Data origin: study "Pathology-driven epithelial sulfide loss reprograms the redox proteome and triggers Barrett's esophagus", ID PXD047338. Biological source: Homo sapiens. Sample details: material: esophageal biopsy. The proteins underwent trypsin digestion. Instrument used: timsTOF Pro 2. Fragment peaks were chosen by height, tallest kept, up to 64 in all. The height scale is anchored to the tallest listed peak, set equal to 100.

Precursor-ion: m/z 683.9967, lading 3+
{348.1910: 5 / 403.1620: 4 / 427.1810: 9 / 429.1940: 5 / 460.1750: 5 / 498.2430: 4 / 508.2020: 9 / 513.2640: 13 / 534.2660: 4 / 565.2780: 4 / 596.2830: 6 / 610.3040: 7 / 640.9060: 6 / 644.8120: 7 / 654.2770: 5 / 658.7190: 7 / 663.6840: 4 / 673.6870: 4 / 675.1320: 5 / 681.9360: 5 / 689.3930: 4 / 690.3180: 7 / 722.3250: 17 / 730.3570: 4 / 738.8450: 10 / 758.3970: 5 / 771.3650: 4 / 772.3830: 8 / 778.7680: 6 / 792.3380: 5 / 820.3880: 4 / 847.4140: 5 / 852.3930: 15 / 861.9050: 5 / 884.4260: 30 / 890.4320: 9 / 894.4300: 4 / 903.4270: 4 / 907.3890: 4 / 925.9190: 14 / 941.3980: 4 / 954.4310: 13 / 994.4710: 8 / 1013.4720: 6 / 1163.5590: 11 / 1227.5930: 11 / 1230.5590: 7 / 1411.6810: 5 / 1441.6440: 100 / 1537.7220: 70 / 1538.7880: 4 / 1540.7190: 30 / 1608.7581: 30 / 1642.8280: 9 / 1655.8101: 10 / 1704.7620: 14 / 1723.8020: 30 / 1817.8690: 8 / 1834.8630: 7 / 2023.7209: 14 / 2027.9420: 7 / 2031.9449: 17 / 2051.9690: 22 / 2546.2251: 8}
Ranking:
1) VDINAPDVDVQGPDW[Dioxidation]HLK (35%)
2) none of these (65%)
Peak assignments:
  1537.72 y13
  884.43 y7
  1608.76 y14
  513.26 b5
  427.18 internal PDVD
  994.47 y8-H2O
  1817.87 y16-H2O
  429.19 internal DVDV
  861.91 y15++